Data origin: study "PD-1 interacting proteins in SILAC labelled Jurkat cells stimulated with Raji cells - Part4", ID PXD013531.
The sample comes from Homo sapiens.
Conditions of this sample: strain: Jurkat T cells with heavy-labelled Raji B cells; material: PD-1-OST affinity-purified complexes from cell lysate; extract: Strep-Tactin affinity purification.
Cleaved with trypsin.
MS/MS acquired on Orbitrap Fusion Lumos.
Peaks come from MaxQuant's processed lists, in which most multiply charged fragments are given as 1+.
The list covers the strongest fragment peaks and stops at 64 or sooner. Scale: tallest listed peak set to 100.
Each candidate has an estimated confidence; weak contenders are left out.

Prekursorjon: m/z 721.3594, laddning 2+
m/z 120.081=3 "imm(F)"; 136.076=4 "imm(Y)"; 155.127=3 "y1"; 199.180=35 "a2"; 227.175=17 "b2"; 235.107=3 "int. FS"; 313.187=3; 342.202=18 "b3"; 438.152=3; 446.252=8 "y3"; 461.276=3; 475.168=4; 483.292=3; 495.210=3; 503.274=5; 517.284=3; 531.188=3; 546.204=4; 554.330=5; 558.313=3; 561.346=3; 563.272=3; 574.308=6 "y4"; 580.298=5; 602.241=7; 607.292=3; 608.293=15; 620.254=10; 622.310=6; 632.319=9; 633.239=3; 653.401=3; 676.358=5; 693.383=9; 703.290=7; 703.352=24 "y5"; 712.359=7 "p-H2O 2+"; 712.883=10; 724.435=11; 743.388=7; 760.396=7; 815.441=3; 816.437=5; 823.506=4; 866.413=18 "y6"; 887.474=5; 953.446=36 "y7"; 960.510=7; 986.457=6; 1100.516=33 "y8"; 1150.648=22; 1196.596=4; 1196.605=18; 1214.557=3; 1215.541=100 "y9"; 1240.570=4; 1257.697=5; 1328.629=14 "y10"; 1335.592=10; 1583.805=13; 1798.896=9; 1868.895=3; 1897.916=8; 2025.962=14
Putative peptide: LLDFSYEQYQK[Label:13C(6)15N(2)], secure, 99%
PTMs: a heavy SILAC label on K11; Formula: C61[13C]6H96N12[15N]2O21; Mass error: +1.8 ppm; Matched intensity: 51%; Organism: Homo sapiens; Observed mass: 1440.704 Da